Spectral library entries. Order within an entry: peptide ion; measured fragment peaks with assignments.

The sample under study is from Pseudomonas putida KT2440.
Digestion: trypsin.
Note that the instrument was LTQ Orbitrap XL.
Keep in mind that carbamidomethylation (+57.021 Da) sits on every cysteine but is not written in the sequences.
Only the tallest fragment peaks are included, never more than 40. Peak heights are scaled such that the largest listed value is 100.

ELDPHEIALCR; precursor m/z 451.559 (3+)
110.071  38 (immonium H) | 120.080  5 | 129.102  34 |
143.118  12 | 173.128  74 | 175.118  65 (y(1)) |
178.052  11 | 187.086  14 | 197.128  100 |
215.138  14 (a(2)) | 225.123  30 (b(2)-H2O) | 235.119  65 (int PH) |
335.147  13 (y(2)) | 336.012  6 | 353.040  22 |
448.233  37 (y(3)) | 449.729  62 (y(7)²⁺) | 498.258  54 (y(8)²⁺) |
519.269  31 (y(4)) | 632.353  27 (y(5)) | 647.312  41 |
761.389  37 (y(6))
How sure: 99%

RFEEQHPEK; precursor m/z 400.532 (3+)
84.045  19 (immonium E-H2O) | 84.082  40 (immonium K-NH3) | 101.072  5 (immonium Q) |
102.055  10 (immonium E) | 110.072  100 (immonium H) | 129.102  19 (y(1)-H2O) |
130.086  13 (y(1)-NH3) | 136.076  13 | 147.113  19 (y(1)) |
199.108  6 (int PE-CO) | 227.103  15 (int PE) | 296.690  3 |
304.179  10 (b(2)) | 336.712  16 | 373.209  41 (y(3)) |
394.858  10 (prec-NH3³⁺) | 414.198  6 (b(6)²⁺) | 433.215  7 (b(3)) |
461.217  3 | 527.240  3 (b(8)²⁺) | 536.246  3 |
562.265  18 (b(4)) | 690.322  29 (b(5)) | 696.344  3 |
827.377  12 (b(6))
How sure: 99%